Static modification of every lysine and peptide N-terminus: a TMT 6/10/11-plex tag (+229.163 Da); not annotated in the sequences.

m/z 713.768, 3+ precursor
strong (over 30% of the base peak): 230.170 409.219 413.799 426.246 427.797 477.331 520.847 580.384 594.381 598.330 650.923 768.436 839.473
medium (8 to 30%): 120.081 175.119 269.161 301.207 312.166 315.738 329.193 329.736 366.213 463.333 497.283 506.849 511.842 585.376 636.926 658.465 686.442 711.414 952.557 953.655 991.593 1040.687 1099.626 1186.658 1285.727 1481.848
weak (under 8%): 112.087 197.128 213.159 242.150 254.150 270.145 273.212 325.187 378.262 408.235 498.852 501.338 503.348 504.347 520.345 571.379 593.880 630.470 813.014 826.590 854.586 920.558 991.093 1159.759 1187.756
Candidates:
  AKPVVSFIAGLTAPPGR (0.99)
Intensity explained: 80%
Cleavages seen: 15 of 16
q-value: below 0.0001
Precursor neutral mass: 2138.282 Da
Fragment annotation: 112.087 is imm(R-NH3), 120.081 is imm(F), 175.119 is y(1), 197.128 is internal-PV, 230.170 is tag ion, 242.150 is internal-IAG, 270.145 is internal-TAP, 273.212 is a(1), 301.207 is b(1), 312.166 is y(3)-NH3, 329.193 is y(3), 329.736 is b(2)++, 378.262 is b(3)++, 408.235 is y(4)-H2O, 409.219 is y(4)-NH3, 426.246 is y(4), 427.797 is b(4)++, 477.331 is b(5)++, 497.283 is y(5), 511.842 is b(6)-H2O++, 520.847 is b(6)++, 585.376 is b(7)-H2O++, 594.381 is b(7)++, 598.330 is y(6), 630.470 is a(2), 650.923 is b(8)++, 658.465 is b(2), 686.442 is b(9)++, 711.414 is y(7), 768.436 is y(8), 813.014 is b(12)-H2O++, 826.590 is a(4), 839.473 is y(9), 854.586 is b(4), 952.557 is y(10), 953.655 is b(5), 1040.687 is b(6), 1099.626 is y(11), 1159.759 is a(7), 1186.658 is y(12), 1187.756 is b(7), 1285.727 is y(13), 1481.848 is y(15)

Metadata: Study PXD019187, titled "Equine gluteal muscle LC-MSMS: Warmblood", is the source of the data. The material is from Equus caballus. The sample: strain: Warmblood; material: gluteus medius muscle; mixed groups: myofibrillar myopathy and control horses in one TMT10 set; extract: RIPA buffer protein extract, tryptic peptides. Protein cleavage by trypsin. Instrument = Q Exactive HF.